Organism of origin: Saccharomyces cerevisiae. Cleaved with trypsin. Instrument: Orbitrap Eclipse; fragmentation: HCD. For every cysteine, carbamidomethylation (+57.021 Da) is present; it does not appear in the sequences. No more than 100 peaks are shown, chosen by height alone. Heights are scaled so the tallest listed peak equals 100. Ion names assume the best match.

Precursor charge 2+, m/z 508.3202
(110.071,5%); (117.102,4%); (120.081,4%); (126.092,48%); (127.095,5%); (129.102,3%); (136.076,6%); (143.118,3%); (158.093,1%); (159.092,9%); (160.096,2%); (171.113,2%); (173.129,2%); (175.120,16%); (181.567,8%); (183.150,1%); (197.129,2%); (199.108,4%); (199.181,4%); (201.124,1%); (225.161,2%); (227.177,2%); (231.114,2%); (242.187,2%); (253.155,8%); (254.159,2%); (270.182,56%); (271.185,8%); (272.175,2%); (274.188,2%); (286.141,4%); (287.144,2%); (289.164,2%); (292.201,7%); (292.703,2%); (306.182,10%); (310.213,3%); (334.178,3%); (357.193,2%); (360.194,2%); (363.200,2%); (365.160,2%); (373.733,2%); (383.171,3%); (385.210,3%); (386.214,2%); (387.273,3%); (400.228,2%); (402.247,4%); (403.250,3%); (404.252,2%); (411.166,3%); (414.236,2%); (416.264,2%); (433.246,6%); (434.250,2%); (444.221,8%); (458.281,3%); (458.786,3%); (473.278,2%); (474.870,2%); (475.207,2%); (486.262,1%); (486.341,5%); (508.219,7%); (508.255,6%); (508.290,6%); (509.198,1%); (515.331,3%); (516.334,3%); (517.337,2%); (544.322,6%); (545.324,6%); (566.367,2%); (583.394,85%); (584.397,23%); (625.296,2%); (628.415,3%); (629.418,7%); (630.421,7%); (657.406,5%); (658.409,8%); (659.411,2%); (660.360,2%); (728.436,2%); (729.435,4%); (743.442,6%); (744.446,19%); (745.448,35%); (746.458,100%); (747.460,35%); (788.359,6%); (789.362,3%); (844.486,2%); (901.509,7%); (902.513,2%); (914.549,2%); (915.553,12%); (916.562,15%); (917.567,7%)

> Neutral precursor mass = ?
First m/z − 1.00728, then × 2: 1014.626 Da.

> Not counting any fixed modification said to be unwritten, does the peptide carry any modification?
Yes. On the peptide: acetylation on K2.

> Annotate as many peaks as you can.
y6 at 746.46; y5 at 583.39; b2 at 270.18; immonium K(ac)-NH3 at 126.09; y6 13C at 747.46; y5 13C at 584.40; y1 at 175.12; y7 at 916.56; b5-H2O++ at 306.18; b2-NH3 at 253.16; b2 13C at 271.19; y5++ at 292.20; y7 13C at 917.57; immonium Y at 136.08; b3 at 433.25; immonium K(ac)-NH3 13C at 127.10; y4 at 486.34; y6-NH3 at 729.44; internal K[+42.0106]Y at 334.18; y3 at 387.27; immonium K(ac) at 143.12; internal PVI at 310.21; internal PV at 197.13; y5-NH3 at 566.37; y6++ at 373.73; y2 at 274.19; a2 at 242.19; internal YPV at 360.19; b3 13C at 434.25; y5++ 13C at 292.70; internal YPVI at 473.28; b2-NH3 13C at 254.16; y1-NH3 at 158.09

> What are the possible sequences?
VK[+42.0106]YPVIVR (secure)

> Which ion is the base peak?
The ion y6 gives the peak at m/z 746.458; it corresponds to the last 6 residues (YPVIVR), charge 1+.

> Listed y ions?
y1, y2, y3, y4, y5, y6 and y7.

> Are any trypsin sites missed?
Zero missed sites.

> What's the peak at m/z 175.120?
What appears at m/z 175.120 is y1, namely the last residue (R), charge 1+.